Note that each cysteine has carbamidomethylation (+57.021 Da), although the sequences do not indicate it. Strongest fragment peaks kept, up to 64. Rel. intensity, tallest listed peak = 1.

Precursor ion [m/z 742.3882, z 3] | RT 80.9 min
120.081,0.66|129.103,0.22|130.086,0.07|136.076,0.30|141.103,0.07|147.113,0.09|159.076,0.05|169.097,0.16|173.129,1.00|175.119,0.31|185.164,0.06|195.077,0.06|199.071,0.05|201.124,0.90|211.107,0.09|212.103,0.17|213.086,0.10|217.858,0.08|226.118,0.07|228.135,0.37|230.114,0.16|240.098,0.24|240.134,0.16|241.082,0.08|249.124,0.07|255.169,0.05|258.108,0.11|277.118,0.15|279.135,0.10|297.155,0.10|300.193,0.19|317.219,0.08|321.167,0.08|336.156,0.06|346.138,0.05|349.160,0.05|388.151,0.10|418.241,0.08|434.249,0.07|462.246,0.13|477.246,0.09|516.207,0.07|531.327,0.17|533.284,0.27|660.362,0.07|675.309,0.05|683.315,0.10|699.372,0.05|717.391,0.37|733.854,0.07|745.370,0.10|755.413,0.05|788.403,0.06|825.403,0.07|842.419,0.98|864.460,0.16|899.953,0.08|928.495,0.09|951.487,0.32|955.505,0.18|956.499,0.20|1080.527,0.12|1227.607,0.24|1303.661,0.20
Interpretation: SIVQPAAGPTPGGHLPPDMVQR [0.90]
Modified residues: none | Formula: C97H157N29O29S | Theoretical neutral mass: 2224.1423 Da | Matched intensity: 43% | Bond coverage: 8 of 21 | Source protein: MIF4G domain-containing protein (KXV57_001192, A0A9P8NMX2) | Location: 1085-1106 | Species: Aspergillus fumigatus | Residues whose order the peaks leave open: S1-I2, Q4-T10, P11-H14, P17-D18, M19-Q21
Interpreted peaks: 173.13: a2; 175.12: y1; 201.12: b2; 212.10: internal PGG; 226.12: internal AGP; 240.13: internal PAA; 297.16: internal QPA; 300.19: b3; 349.16: internal PGGH; 462.25: internal PGGHL; 533.28: y4; 745.37: y6; 842.42: y7; 955.51: y8; 1303.66: y12
Likely interfering peptide: QEFESFGELSGVR (2+), giving 258.11: b2; 418.24: y4; 531.33: y5; 717.39: y7; 864.46: y8; 951.49: y9; 1080.53: y10; 1227.61: y11

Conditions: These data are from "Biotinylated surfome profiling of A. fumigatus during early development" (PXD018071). The sample originates from Aspergillus fumigatus CEA10. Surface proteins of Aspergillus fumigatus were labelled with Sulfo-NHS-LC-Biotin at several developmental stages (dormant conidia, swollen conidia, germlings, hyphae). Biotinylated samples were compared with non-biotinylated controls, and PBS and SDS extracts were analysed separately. Surface biotinylation, bead disruption, PBS then SDS extraction, streptavidin enrichment, trypsin/Lys-C digestion, nanoLC Q Exactive HF data-dependent MS2 (Top15), two analytical replicates. Sample details: strain: CEA10; extract: SDS buffer extract. The proteins underwent trypsin digestion. MS used: Q Exactive HF.